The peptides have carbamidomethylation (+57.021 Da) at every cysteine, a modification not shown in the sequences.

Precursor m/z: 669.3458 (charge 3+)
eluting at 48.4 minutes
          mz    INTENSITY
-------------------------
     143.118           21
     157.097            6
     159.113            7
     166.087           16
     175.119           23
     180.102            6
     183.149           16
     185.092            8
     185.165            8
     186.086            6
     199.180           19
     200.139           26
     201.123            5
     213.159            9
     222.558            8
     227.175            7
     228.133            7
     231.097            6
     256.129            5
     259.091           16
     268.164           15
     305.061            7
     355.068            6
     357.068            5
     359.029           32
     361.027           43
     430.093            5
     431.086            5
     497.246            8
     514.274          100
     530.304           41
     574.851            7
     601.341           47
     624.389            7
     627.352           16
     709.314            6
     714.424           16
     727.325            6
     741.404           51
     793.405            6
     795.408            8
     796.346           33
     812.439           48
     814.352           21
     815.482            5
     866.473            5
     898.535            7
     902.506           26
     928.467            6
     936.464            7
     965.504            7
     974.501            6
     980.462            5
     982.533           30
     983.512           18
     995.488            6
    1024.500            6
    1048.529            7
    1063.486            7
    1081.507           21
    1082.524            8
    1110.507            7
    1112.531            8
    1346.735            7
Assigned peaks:
m/z 175.119: y1+ +R
m/z 514.274: y4+ +PNQ
m/z 627.352: y5+ +L
m/z 741.404: y6+ +N
m/z 812.439: y7+ +A
m/z 982.533: y9+ +GI
m/z 185.092: b2+ +SP
m/z 256.129: b3+ +A
m/z 727.325: b8+
m/z 814.352: b9+ +S
m/z 1024.500: b11+ +PI
m/z 1081.507: b12+ +G
m/z 497.246: y4-NH3+
m/z 795.408: y7-NH3+
m/z 965.504: y9-NH3+
m/z 709.314: b8-H2O+
m/z 796.346: b9-H2O+
m/z 1063.486: b12-H2O+
m/z 157.097: a2+
m/z 228.133: a3+
m/z 186.086: int(AN)
m/z 268.164: int(PIG)
What it could be:
#1 SPAPSESASPIGIANLPNQR, 99%
Mods: none | Monoisotopic mass: 2005.0229 Da | Error: -3.6 ppm | Bonds covered: 11 of 19 | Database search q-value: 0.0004 | Precursor neutral mass: 2005.016 Da

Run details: Derived from Sordaria macrospora. The sample: genotype: wild type; medium: SWG medium. Protein digestion was performed with trypsin. Fragment spectra were generated by HCD and measured on Q Exactive HF.